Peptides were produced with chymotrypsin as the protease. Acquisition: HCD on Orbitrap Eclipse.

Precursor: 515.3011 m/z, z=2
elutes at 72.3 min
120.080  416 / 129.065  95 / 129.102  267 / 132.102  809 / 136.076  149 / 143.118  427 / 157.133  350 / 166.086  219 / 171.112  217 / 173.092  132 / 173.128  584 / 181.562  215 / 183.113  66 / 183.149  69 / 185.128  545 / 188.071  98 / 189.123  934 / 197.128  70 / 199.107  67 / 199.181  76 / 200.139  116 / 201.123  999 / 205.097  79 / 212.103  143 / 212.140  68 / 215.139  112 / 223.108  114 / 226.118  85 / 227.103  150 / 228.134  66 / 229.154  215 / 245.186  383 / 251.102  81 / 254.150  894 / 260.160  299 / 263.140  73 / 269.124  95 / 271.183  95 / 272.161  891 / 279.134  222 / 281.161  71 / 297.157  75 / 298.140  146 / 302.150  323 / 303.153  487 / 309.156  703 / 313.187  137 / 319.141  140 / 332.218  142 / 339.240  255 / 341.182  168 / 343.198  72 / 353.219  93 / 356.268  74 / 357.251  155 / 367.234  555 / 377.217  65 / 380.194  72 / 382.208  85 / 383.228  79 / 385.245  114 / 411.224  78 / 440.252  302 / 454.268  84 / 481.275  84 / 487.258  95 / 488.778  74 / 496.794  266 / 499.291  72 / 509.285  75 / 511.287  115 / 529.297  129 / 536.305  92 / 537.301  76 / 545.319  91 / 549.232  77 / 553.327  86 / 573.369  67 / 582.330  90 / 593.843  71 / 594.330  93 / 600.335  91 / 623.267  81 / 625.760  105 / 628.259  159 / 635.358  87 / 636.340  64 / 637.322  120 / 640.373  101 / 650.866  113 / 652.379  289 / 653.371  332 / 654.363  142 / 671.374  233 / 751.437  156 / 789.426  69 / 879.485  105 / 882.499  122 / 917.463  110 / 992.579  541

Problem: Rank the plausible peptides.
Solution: IAQSVTAVAGL
How sure: 99%
Also possible: none

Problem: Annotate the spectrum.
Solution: 132.10 y1, 189.12 y2, 260.16 y3, 185.13 b2, 313.19 b3, 499.29 b5, 600.34 b6, 671.37 b7, 171.11 y2-H2O, 382.21 b4-H2O, 481.28 b5-H2O, 582.33 b6-H2O, 157.13 a2, 228.13 internal-VAG, 254.15 internal-VTA-H2O, 272.16 internal-VTA, 343.20 internal-TAVA

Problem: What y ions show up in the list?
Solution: y1, y2 and y3.

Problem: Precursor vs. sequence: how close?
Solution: That is an error of +1.0 ppm, since the calculated m/z is 515.3006.

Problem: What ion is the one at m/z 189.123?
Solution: That's y2 at m/z 189.123, in other words the last 2 residues (GL), charge 1+.

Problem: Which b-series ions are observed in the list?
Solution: b2, b3, b5, b6 and b7.